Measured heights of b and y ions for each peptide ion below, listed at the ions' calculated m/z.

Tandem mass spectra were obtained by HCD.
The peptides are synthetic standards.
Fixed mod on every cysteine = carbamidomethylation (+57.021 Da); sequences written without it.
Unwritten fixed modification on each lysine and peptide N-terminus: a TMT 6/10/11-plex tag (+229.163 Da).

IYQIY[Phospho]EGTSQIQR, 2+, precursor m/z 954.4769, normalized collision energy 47
175.119 67 y1
303.178 18 y2
343.254 100 b1
416.262 13 y3
506.318 66 b2
544.320 10 y4
631.352 11 y5
634.376 83 b3
732.400 3 y6
747.460 32 b4
789.421 18 y7
918.464 4 y8
990.490 4 b5

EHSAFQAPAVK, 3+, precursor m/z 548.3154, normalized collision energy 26
292.156 3 b3++
322.221 69 y4++
327.674 12 b4++
357.739 9 y5++
376.276 14 y1
401.208 13 b5++
465.238 87 b6++
475.344 17 y2
496.272 3 b2
500.756 71 b7++
546.381 14 y3
549.282 3 b8++
583.304 2 b3
584.801 5 b9++
643.434 100 y4
654.341 10 b4
714.471 17 y5
801.409 13 b5
842.530 3 y6
929.468 11 b6
1000.505 27 b7

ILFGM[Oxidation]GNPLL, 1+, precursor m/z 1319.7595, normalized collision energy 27
342.239 8 y3
343.254 18 b1
456.282 1 y4
456.338 26 b2
603.407 39 b3
660.428 14 b4
717.360 8 y7
807.464 21 b5
864.485 15 b6
977.512 13 y9
978.528 100 b7
1075.581 7 b8
1188.665 39 b9

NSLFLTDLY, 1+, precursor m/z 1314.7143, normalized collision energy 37
344.213 36 b1
431.245 90 b2
544.329 100 b3
691.398 99 b4
804.482 29 b5
905.529 9 b6
1020.556 44 b7

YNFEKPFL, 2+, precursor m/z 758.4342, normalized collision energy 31
376.223 11 y3
393.234 28 b1
507.276 19 b2
570.826 100 b5++
619.353 11 b6++
654.345 16 b3
692.887 55 b7++
733.481 37 y4
783.387 47 b4
862.524 16 y5
1009.592 19 y6
1123.635 42 y7
1140.645 14 b5

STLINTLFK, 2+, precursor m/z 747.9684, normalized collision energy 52
317.202 65 b1
376.276 26 y1
418.250 100 b2
523.344 13 y2
531.334 54 b3
636.428 4 y3
644.418 16 b4
737.476 2 y4
758.461 12 b5
851.519 1 y5
859.509 1 b6

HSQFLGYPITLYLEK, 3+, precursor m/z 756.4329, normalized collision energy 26
291.664 2 b3++
309.705 1 y3++
365.198 9 b4++
367.229 1 b1
376.276 35 y1
391.237 7 y4++
421.740 7 b5++
447.779 2 y5++
450.250 53 b6++
498.302 3 y6++
505.318 77 y2
531.782 51 b7++
580.309 19 b8++
582.320 6 b3
603.371 34 y8++
618.402 77 y3
636.851 24 b9++
684.902 3 y9++
687.374 35 b10++
729.388 8 b4
743.916 20 b11++
781.466 94 y4
825.448 22 b12++
842.472 13 b5
881.990 4 b13++
894.550 25 y5
899.494 21 b6
946.511 3 b14++
995.597 34 y6
1062.557 100 b7
1108.682 6 y7
1205.734 29 y8
1272.694 8 b9
1373.741 3 b10
1425.819 2 y10
1486.826 2 b11

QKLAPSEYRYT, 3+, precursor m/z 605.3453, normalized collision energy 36
120.066 14 y1
283.129 10 y2
358.247 33 b2++
414.789 53 b3++
450.308 89 b4++
542.350 24 b6++
602.293 53 y4
606.871 100 b7++
688.403 24 b8++
728.904 23 y10++
899.608 13 b4
915.421 83 y7
986.458 29 y8
1099.542 13 y9